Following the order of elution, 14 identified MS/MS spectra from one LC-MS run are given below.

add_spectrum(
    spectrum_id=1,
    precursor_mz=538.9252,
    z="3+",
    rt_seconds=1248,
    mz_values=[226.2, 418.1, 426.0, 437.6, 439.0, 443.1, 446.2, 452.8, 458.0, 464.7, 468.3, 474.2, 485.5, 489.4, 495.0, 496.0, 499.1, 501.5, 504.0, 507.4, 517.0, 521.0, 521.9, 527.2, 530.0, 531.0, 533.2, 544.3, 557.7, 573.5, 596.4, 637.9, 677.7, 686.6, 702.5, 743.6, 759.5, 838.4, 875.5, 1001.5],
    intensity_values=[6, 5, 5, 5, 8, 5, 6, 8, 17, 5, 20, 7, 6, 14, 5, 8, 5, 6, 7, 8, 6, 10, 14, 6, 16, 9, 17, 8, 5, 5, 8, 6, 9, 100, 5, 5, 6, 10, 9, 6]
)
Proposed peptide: ENPERTEYQGVHR (99%)
Theoretical neutral mass: 1613.7546 Da
Explained peaks:
- y11(3+), 458.0
- y4, 468.3
- prec-H2O(3+), 533.2
- y9(2+), 573.5
- y5, 596.4
- y10(2+), 637.9
- y11-H2O(2+) or y11-NH3(2+), 677.7
- y11(2+), 686.6
- y12(2+), 743.6
- y6, 759.5
- b7-H2O, 838.4
- b8-H2O, 1001.5

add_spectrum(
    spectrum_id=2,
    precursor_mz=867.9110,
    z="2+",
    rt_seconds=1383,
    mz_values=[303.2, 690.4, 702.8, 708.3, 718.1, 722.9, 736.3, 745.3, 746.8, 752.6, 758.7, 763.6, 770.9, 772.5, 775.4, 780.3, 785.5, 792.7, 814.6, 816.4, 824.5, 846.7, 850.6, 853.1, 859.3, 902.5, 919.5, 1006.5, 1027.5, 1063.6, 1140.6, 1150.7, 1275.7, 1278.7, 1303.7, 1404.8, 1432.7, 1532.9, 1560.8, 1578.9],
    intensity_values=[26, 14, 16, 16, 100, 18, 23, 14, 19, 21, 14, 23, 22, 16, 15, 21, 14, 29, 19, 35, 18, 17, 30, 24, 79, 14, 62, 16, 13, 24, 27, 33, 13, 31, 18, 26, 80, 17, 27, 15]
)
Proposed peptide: ANDRQSGSPGGLYEQR (99%)
Theoretical neutral mass: 1733.8081 Da
Explained peaks:
- y2, 303.2
- y5-H2O, 690.4
- y5, 708.3
- y13(2+), 718.1
- y14(2+), 775.4
- b8, 816.4
- prec-H2O(2+), 859.3
- y8-NH3, 902.5
- y8, 919.5
- y9, 1006.5
- b11, 1027.5
- y10, 1063.6
- b12, 1140.6
- y11, 1150.7
- a13, 1275.7
- y12, 1278.7
- b13, 1303.7
- a14, 1404.8
- b14, 1432.7
- y14-NH3 or a15, 1532.9
- b15, 1560.8

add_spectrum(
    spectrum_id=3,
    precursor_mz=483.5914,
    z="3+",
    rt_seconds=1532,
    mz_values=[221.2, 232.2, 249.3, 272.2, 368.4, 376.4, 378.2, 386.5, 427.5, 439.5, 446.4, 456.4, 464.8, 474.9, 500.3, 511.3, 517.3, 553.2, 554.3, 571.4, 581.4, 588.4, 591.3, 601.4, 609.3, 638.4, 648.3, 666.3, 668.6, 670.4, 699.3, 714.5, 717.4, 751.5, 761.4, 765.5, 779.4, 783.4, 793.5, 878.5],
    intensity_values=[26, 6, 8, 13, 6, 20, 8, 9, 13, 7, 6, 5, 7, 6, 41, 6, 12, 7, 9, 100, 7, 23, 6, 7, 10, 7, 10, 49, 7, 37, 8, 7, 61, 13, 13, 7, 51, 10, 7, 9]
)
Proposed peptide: LDGHSVGIVANNPR (99%)
Theoretical neutral mass: 1447.7532 Da
Explained peaks:
- y2, 272.2
- y4, 500.3
- y5-NH3, 554.3
- y5, 571.4
- b6-H2O, 591.3
- b6, 609.3
- b7-H2O, 648.3
- b7, 666.3
- y13(2+), 668.6
- y6, 670.4
- a8, 751.5
- b8-H2O, 761.4
- b8, 779.4
- y7, 783.4
- b9, 878.5

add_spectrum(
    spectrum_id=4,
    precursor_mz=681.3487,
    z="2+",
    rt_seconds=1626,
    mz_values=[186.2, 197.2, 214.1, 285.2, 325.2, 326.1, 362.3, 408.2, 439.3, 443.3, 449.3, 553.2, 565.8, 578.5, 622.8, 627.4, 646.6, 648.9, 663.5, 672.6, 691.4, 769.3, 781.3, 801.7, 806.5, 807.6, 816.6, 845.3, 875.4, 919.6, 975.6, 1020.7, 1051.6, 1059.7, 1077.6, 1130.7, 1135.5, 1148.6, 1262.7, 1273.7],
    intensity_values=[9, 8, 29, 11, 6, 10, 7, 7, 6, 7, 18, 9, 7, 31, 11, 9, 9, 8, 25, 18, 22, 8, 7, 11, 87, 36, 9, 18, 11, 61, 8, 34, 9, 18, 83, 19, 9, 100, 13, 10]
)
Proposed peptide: VNAGTLDIESSQK (99%)
Theoretical neutral mass: 1360.6834 Da
Explained peaks:
- a2, 186.2
- b2-NH3, 197.2
- b2, 214.1
- b3, 285.2
- b4-NH3, 325.2
- y3, 362.3
- b5, 443.3
- y4, 449.3
- y11-H2O(2+), 565.8
- y5, 578.5
- prec-H2O(2+), 672.6
- y6, 691.4
- y7, 806.5
- y7 isotope, 807.6
- y8, 919.6
- y9, 1020.7
- y10-H2O or a11, 1059.7
- y10, 1077.6
- y11-H2O, 1130.7
- y11, 1148.6
- y12, 1262.7

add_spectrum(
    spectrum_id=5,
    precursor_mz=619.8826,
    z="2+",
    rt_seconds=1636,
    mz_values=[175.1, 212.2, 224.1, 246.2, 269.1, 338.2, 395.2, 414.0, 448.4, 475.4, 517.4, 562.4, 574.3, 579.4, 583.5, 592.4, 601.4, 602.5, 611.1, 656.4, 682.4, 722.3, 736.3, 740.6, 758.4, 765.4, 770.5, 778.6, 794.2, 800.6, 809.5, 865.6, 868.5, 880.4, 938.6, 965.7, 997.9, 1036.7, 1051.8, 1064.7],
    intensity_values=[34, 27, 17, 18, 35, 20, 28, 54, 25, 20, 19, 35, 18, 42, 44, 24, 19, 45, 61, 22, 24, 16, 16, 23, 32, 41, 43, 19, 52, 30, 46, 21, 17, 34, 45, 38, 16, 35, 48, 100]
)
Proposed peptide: AVLESRPIVVR (90%)
Theoretical neutral mass: 1237.7507 Da
Explained peaks:
- y1, 175.1
- b4-H2O, 395.2
- y7(2+), 414.0
- y5, 583.5
- prec-H2O(2+), 611.1
- b6, 656.4
- b7-NH3, 736.3
- b9, 965.7
- b10, 1064.7

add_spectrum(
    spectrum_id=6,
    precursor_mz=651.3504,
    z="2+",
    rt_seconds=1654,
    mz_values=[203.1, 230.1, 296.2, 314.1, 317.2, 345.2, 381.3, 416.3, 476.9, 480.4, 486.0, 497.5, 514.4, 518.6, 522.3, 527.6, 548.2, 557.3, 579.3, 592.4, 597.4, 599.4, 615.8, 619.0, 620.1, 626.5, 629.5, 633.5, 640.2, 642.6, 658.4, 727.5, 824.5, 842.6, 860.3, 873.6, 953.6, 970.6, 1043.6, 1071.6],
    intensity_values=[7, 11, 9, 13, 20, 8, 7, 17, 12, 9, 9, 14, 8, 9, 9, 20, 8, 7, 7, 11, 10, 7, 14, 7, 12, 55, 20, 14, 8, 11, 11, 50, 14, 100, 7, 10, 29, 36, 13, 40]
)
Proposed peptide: ETTQDTPIVAVK (99%)
Theoretical neutral mass: 1300.6874 Da
Explained peaks:
- a2, 203.1
- b3-H2O, 314.1
- y3, 317.2
- y4, 416.3
- y9-H2O(2+), 476.9
- y9(2+), 486.0
- b5-H2O, 557.3
- y6, 626.5
- prec-H2O(2+), 642.6
- b6-H2O, 658.4
- y7, 727.5
- y8-H2O, 824.5
- y8, 842.6
- y9-NH3, 953.6
- y9, 970.6
- y10, 1071.6

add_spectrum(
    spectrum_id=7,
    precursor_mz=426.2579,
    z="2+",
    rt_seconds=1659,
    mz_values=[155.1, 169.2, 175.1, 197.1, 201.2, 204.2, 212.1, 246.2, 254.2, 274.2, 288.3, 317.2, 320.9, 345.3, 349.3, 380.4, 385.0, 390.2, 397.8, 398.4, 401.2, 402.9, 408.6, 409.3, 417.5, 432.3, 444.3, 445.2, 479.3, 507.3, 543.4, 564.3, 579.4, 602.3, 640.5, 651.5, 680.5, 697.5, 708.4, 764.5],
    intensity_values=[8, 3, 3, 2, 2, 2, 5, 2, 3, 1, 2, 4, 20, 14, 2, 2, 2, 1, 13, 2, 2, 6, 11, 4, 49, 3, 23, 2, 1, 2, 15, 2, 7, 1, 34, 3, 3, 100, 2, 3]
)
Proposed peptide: GPGPVVGLR (99%)
Theoretical neutral mass: 850.5025 Da
Explained peaks:
- b2, 155.1
- y1, 175.1
- b3, 212.1
- y6(2+), 320.9
- y3, 345.3
- y7(2+), 349.3
- b5-H2O, 390.2
- y8(2+), 397.8
- prec-H2O(2+), 417.5
- y4, 444.3
- y4 isotope, 445.2
- b6, 507.3
- y5, 543.4
- b7, 564.3
- y6, 640.5
- y7-NH3, 680.5
- y7, 697.5

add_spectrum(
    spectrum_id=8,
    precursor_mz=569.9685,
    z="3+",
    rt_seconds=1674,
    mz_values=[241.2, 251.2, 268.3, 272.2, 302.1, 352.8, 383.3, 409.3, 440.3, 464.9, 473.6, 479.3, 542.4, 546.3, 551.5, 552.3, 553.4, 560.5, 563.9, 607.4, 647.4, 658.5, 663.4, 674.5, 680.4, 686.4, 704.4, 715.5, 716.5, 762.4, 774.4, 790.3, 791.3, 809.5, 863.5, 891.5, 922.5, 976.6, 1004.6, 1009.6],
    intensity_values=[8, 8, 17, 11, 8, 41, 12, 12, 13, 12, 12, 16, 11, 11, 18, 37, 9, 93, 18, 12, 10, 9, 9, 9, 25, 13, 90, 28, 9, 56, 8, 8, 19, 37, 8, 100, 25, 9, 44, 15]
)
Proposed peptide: RIEFTDELPKTSSGK (99%)
Theoretical neutral mass: 1706.8839 Da
Explained peaks:
- y7(2+), 352.8
- y8(2+), 409.3
- y9-H2O(2+), 464.9
- b12(3+) or y9(2+), 473.6
- y5, 479.3
- b9-H2O(2+), 542.4
- b4, 546.3
- b9(2+), 551.5
- y6, 607.4
- b5, 647.4
- y7-H2O, 686.4
- y7, 704.4
- b6, 762.4
- b7, 891.5
- b8, 1004.6

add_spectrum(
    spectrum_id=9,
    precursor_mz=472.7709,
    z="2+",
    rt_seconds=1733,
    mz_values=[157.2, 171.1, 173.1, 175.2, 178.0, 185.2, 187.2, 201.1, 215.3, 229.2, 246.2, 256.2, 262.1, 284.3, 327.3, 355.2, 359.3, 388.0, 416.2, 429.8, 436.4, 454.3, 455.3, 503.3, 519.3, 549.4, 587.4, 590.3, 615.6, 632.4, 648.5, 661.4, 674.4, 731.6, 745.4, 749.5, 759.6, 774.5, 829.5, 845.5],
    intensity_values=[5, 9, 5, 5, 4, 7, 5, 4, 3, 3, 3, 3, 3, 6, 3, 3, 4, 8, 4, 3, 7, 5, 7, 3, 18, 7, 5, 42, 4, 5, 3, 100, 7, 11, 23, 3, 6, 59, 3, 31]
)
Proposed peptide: VAIAAC[+57.0215]LAR (99%)
Theoretical neutral mass: 943.5273 Da
Explained peaks:
- y1-H2O, 157.2
- b2, 171.1
- y1, 175.2
- y2-NH3, 229.2
- y2, 246.2
- a3, 256.2
- b3, 284.3
- a4, 327.3
- b4, 355.2
- y3, 359.3
- y7(2+), 388.0
- y4, 519.3
- y5, 590.3
- y6, 661.4
- y7, 774.5
- y8, 845.5

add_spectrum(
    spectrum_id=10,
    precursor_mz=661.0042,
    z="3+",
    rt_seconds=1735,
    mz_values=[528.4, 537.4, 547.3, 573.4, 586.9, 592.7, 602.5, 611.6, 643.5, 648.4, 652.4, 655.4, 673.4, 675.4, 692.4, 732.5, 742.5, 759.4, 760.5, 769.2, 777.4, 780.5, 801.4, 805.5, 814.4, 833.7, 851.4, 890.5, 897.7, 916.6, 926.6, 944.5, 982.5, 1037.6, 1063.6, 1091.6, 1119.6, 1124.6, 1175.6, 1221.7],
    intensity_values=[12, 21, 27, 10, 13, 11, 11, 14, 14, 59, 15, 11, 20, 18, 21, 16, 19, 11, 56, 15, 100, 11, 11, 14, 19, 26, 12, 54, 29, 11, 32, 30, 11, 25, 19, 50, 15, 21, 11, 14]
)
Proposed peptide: LRSASGTSPSFIETSEGVR (90%)
Theoretical neutral mass: 1979.9912 Da
Explained peaks:
- b11-H2O(2+), 537.4
- y5, 547.3
- y11(2+), 611.6
- y6, 648.4
- b7, 673.4
- b8-H2O, 742.5
- y7-H2O, 759.4
- b8, 760.5
- y7, 777.4
- y8, 890.5
- b10, 944.5
- y9, 1037.6
- b11, 1091.6
- y10, 1124.6
- y11, 1221.7

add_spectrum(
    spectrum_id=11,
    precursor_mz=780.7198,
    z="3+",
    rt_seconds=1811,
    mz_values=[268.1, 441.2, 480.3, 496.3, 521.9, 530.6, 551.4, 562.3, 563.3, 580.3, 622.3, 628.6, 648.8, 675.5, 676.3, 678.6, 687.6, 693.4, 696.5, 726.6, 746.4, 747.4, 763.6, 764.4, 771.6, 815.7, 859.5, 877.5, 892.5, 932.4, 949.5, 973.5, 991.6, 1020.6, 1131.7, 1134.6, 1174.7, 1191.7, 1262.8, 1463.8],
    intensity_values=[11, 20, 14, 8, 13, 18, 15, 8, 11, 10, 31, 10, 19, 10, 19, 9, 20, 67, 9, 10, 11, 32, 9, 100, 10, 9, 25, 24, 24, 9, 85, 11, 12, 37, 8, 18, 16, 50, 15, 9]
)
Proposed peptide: QHGAADIALNSAGNAGQAAAAYAAR (99%)
Theoretical neutral mass: 2339.1367 Da
Explained peaks:
- y4, 480.3
- b10(2+), 496.3
- y5, 551.4
- b6-H2O, 562.3
- b6-NH3, 563.3
- b6, 580.3
- y6, 622.3
- b7-NH3 or y7-NH3, 676.3
- b15-H2O(2+), 687.6
- y7 or b7, 693.4
- b15(2+), 696.5
- b8-H2O or y8-H2O, 746.4
- b8-NH3 or y8-NH3, 747.4
- y8 or b8, 764.4
- y18-H2O(2+) or b18-H2O(2+), 815.7
- b9-H2O, 859.5
- b9, 877.5
- y9, 892.5
- y10-NH3, 932.4
- y10, 949.5
- b10-H2O, 973.5
- b10, 991.6
- y11, 1020.6
- y12, 1134.6
- y13-NH3, 1174.7
- y13, 1191.7
- y14, 1262.8
- y16, 1463.8

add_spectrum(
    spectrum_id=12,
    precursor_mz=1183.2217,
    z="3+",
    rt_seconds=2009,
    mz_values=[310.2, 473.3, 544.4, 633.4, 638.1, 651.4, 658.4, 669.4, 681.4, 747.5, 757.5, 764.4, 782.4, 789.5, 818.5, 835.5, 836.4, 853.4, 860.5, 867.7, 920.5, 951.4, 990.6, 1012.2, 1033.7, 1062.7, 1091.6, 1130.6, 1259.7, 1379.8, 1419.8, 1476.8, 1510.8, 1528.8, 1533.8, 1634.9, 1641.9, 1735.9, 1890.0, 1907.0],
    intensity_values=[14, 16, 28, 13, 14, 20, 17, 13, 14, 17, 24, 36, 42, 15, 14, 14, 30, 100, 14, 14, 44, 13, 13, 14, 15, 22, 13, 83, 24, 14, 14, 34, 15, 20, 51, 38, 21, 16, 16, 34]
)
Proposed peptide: NHNTTTIAPTGTTSMIGNTTGGC[+57.0215]EPIYNVAYYK (99%)
Theoretical neutral mass: 3546.6395 Da
Explained peaks:
- y2, 310.2
- y3, 473.3
- y4, 544.4
- b6-H2O, 651.4
- b6, 669.4
- y6, 757.5
- b7-H2O, 764.4
- b7, 782.4
- b8-H2O, 835.5
- b8-NH3, 836.4
- b8, 853.4
- y7, 920.5
- y8, 1033.7
- b11-NH3, 1091.6
- y9, 1130.6
- y10, 1259.7
- b14-H2O, 1379.8
- y11, 1419.8
- y12, 1476.8
- b15-H2O, 1510.8
- b15, 1528.8
- y13, 1533.8
- y14, 1634.9
- b16, 1641.9
- y15, 1735.9
- y17-NH3, 1890.0
- y17, 1907.0

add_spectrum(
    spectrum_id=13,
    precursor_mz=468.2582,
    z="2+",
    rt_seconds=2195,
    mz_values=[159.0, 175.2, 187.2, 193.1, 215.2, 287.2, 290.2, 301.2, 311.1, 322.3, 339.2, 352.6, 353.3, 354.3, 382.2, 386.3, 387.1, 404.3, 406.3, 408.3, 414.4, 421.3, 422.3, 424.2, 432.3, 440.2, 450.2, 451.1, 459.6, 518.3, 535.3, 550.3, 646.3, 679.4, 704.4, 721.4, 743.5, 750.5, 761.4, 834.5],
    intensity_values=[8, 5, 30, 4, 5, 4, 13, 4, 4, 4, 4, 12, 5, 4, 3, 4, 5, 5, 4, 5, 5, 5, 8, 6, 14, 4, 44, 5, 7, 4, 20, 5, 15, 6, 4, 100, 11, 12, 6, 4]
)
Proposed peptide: TLWNVFR (99%)
Theoretical neutral mass: 934.5025 Da
Explained peaks:
- imm(W), 159.0
- y1, 175.2
- a2, 187.2
- b2, 215.2
- y2, 322.3
- y3-NH3, 404.3
- y3, 421.3
- y4-NH3, 518.3
- y4, 535.3
- y5-NH3, 704.4
- y5, 721.4
- b6-H2O, 743.5
- b6, 761.4
- y6, 834.5

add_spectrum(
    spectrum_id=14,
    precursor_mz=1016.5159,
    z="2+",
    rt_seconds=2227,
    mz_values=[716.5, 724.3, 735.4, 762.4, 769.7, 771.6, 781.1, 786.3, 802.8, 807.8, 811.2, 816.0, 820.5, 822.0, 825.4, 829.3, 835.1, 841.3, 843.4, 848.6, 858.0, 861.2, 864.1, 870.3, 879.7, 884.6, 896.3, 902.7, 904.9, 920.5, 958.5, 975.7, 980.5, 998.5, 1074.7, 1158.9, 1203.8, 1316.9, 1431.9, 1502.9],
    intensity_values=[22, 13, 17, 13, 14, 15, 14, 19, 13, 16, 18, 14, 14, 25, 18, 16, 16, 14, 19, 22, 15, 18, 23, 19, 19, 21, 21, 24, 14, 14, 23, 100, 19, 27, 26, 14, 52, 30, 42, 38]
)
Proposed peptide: TAEDLADIEVPEYAQVIR (90%)
Theoretical neutral mass: 2031.0161 Da
Explained peaks:
- b7 or y12(2+), 716.5
- b9, 958.5
- y8, 975.7
- y9, 1074.7
- y10, 1203.8
- y11, 1316.9
- y12, 1431.9
- y13, 1502.9

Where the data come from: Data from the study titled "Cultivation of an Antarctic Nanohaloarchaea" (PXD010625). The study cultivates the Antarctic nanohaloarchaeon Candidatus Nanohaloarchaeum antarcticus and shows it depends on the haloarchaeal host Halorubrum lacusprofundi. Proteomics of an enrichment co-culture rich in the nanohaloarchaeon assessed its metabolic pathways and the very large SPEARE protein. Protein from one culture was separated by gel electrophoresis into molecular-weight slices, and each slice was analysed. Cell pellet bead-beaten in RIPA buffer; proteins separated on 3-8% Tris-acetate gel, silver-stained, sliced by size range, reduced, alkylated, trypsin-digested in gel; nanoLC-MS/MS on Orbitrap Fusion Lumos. The sample: run type: fraction series; organism: Candidatus Nanohaloarchaeum antarcticus with Halorubrum lacusprofundi (enrichment co-culture); material: cells (whole cell protein extract); extract: SDS-PAGE gel slice, in-gel trypsin digest; fraction: gel slice 175-315 kDa. enzyme=trypsin. Source instrument: Orbitrap Fusion Lumos. Fragments were measured at unit resolution, so match them within 0.5 m/z.